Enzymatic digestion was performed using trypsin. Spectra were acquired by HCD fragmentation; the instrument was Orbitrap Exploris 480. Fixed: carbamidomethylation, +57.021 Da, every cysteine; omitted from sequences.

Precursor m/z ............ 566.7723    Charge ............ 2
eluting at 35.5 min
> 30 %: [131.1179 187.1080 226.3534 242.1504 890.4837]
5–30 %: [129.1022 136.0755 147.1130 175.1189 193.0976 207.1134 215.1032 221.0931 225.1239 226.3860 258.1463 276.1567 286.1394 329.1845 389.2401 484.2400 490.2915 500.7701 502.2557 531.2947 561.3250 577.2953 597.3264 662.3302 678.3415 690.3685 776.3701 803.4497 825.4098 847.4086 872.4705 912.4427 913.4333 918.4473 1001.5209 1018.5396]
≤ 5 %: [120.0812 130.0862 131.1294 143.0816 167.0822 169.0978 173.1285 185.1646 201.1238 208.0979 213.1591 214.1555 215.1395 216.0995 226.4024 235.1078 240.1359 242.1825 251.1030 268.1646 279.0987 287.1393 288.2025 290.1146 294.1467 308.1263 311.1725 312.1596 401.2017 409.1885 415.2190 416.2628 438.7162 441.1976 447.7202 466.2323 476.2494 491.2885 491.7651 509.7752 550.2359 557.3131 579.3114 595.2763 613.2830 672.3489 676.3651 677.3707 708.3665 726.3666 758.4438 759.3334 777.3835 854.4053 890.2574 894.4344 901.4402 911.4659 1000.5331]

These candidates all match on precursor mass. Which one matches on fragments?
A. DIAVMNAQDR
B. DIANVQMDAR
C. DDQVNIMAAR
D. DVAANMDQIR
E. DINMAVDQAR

D; DVAANMDQIR. Matches (b and y ions) = 1 for A, 1 for B, 2 for C, 10 for D and 2 for E.

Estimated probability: 99%
Peak labels:
* 175.1189 = y(1)+
* 187.1080 = a(2)+
* 215.1032 = b(2)+
* 258.1463 = a(3)+
* 286.1394 = b(3)+
* 288.2025 = y(2)+
* 416.2628 = y(3)+
* 531.2947 = y(4)+
* 662.3302 = y(5)+
* 776.3701 = y(6)+
* 847.4086 = y(7)+
* 918.4473 = y(8)+
Probable co-eluting peptide: IQSLEATIEK, 2+, precursor 566.32. Ions: y(1)+ 147.1130, b(2)+ 242.1504, y(2)+ 276.1567, b(3)+ 329.1845, y(3)+ 389.2401, y(5)+ 561.3250, y(6)+ 690.3685, y(7)+ 803.4497, y(8)+ 890.4837, y(9)+ 1018.5396